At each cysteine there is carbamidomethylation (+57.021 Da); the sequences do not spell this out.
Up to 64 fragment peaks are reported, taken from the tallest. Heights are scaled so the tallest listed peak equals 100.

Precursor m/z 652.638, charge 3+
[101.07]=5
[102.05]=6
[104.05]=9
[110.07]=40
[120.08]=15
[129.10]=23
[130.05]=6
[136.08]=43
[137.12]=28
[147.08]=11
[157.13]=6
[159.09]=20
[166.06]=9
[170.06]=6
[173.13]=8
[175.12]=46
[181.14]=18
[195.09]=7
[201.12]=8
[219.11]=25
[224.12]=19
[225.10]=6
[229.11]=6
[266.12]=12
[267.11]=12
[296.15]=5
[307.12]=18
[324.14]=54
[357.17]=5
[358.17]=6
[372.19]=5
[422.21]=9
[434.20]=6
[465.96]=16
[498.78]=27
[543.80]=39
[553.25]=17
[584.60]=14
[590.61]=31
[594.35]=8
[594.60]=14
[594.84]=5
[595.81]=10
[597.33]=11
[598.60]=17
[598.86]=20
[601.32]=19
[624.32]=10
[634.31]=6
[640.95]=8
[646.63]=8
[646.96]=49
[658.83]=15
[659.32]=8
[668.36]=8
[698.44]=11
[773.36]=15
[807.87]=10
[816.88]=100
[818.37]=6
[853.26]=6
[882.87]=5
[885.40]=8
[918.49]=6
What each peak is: 175.12 -> y1 +R, 597.33 -> y5, 668.36 -> y6 +A, 543.80 -> y9 2+ +VYR, 601.32 -> y10 2+ +D, 658.83 -> y11 2+ +D, 773.36 -> y13 2+ +ND, 816.88 -> y14 2+ +S, 885.40 -> y15 2+ +H, 590.61 -> y15 3+, 324.14 -> b2 +WH, 807.87 -> y14-H2O 2+, 296.15 -> a2, 646.63 -> prec-H2O 3+, 646.96 -> prec-NH3 3+, 201.12 -> int. ID-CO, 225.10 -> int. HS, 229.11 -> int. ID, 110.07 -> imm H, 136.08 -> imm Y, 159.09 -> imm W
Best match: WHSNDDDVYRAPPIDR
Reliability: 0.99
Modified residues: none | Molecular formula: C85H122N26O28 | Theoretical neutral mass: 1954.8922 Da | Explained intensity: 52% | Bond coverage: 9 of 15 | Organism: Homo sapiens | Measured neutral mass: 1954.892 Da | Stretches of unproven order: N4-D5, V8-R10, P12-D15

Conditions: This one is from Homo sapiens. Experimental condition: material: cell lysate; method: SILAC, Q Exactive; silac pair: MCF-10A vs MCF-7. Acquired with HCD fragmentation.